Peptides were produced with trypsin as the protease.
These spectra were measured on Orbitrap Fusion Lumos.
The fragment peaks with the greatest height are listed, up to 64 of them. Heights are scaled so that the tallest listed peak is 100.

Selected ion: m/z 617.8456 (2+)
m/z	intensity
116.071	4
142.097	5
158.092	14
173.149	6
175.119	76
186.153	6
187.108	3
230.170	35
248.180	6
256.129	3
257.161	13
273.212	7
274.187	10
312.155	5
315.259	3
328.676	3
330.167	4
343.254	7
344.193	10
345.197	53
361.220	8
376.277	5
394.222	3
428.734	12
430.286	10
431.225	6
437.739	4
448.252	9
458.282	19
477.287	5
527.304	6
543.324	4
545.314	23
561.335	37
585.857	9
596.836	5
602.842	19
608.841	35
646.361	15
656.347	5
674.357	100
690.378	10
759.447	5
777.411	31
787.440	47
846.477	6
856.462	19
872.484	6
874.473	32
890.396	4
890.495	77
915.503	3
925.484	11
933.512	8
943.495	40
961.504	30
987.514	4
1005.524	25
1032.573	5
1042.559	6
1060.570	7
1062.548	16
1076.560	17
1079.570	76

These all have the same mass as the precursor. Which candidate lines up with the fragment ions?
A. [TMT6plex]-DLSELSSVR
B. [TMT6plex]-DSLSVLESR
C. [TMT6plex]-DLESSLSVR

[TMT6plex]-DLSELSSVR, choice A.

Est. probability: 0.99
Assignments: 158.092 = y1-NH3; 175.119 = y1; 187.108 = internal-SV; 230.170 = tag ion; 257.161 = y2-NH3; 274.187 = y2; 312.155 = internal-LSE-H2O; 330.167 = internal-LSE; 344.193 = y3-NH3; 345.197 = b1; 361.220 = y3; 430.286 = a2; 431.225 = y4-NH3; 448.252 = y4; 458.282 = b2; 527.304 = b3-H2O; 543.324 = y5-H2O; 545.314 = b3; 561.335 = y5; 608.841 = prec-H2O(2+); 646.361 = a4; 656.347 = b4-H2O; 674.357 = b4; 690.378 = y6; 759.447 = a5; 777.411 = y7; 787.440 = b5; 846.477 = a6; 856.462 = b6-H2O; 872.484 = y8-H2O; 874.473 = b6; 890.495 = y8; 933.512 = a7; 943.495 = b7-H2O; 961.504 = b7; 1032.573 = a8; 1042.559 = b8-H2O; 1060.570 = b8